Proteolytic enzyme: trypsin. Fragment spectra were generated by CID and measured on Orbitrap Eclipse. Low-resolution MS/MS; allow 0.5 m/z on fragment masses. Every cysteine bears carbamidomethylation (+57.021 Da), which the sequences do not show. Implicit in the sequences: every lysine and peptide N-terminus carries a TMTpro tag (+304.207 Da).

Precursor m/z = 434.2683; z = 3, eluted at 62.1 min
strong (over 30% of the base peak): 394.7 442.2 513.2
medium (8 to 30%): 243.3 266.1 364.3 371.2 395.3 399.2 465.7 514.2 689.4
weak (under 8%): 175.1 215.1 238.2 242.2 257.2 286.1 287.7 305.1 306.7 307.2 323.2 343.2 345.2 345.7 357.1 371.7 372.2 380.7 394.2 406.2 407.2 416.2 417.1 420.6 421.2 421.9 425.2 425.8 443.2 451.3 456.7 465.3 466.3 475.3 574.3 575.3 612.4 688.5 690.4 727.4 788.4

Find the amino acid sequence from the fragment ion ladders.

Precursor neutral mass is 1299.783 Da (m/z 434.2683, charge state 3+).

From a start of water plus a proton (19.018), the y ions read from the C-terminal end:
y1 175.1: +156.1 = R
y3 371.2: +196.1 = tentatively P + V, order unknown
y4 442.2: +71.0 = A
y5 513.2: +71.0 = A
y6 612.4: +99.2 = V
y7 727.4: +115.0 = D
From the last y ion to the whole peptide (MH+): 573.4 = tentatively L/I + R, after taking off the terminal +304.21, order unknown

Reading the b ions from the N-terminus, with a proton (1.007) as the start:
b2 475.3: +474.3 = tentatively A + V, or G + L/I, after taking off the terminal +304.21, order unknown
b3 574.3: +99.0 = V
b4 689.4: +115.1 = D
b5 788.4: +99.0 = V

Sequence with mass gaps: <474.3>VDVAA<196.1>R.

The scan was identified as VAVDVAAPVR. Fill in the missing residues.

474.3 Da is [+304.2071]-VA, whose residues add up to 474.313.
196.1 Da is PV, whose residues add up to 196.121.
Total: 1299.784 Da calculated, 1299.783 Da from the precursor.

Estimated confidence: confident, 99%
Peak identities: y1 (175.1), y6^2 (306.7), y7^2 (364.3), y3 (371.2), b5^2 (394.7), b6-18^2 (421.2), y4-17 (425.2), y4 (442.2), y4 isotope (443.2), b7^2 (465.7), b2 (475.3), y5 (513.2), y5 isotope (514.2), b3 (574.3), b3 isotope (575.3), y6 (612.4), b4 (689.4), b4 isotope (690.4), y7 (727.4), b5 (788.4)